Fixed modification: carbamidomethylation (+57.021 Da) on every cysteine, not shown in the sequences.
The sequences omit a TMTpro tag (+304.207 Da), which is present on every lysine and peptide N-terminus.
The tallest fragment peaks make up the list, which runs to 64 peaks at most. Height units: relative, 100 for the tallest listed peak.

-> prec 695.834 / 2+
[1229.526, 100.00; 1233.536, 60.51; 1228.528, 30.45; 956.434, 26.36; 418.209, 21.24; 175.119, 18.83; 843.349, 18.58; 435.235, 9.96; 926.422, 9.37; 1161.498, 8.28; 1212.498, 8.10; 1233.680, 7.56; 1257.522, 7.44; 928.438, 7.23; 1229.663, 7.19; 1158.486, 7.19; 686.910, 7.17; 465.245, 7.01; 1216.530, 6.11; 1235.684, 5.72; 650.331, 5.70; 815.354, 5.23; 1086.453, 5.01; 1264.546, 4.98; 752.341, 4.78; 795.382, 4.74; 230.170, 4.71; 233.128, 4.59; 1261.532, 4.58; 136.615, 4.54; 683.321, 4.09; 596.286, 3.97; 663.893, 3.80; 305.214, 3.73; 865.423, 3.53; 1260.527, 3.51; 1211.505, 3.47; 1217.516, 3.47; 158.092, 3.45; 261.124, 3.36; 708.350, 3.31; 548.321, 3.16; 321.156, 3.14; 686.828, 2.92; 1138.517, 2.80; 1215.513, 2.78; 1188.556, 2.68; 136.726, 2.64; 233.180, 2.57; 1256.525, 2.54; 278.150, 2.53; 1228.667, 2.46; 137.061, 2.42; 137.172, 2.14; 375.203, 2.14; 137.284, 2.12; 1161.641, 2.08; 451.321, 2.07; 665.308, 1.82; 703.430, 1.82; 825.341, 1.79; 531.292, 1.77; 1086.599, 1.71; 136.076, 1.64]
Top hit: CMSCLPYR (0.99)
PTMs: only the fixed ones | Backbone bonds with an ion: 6 of 7 | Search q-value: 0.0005 | Protein match: Receptor-type tyrosine-protein phosphatase zeta (Ptprz1, B9EKR1) | Position in protein: 1448-1455 | Measured neutral mass: 1389.653 Da
Fragment annotation: y1 = 175.12, y3 = 435.24, y4 = 548.32, y5 = 708.35, y6 = 795.38, y7 = 926.42, b1 = 465.25, b2 = 596.29, b3 = 683.32, b4 = 843.35, b5 = 956.43, y1-NH3 = 158.09, y2-NH3 = 321.16, y3-NH3 = 418.21, y4-NH3 = 531.29, b3-H2O = 665.31, b4-H2O = 825.34, a4 = 815.35, a5 = 928.44, p-H2O²⁺ = 686.83, imm(Y) = 136.08, cleaved tag = 305.21

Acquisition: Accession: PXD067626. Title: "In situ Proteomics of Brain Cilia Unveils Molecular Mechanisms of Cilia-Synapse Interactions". The specimen is from Mus musculus. Recorded for this sample: extract: streptavidin-enriched biotinylated proteins; fraction: fraction 8. For digestion, trypsin was used. Precursors were fragmented using HCD.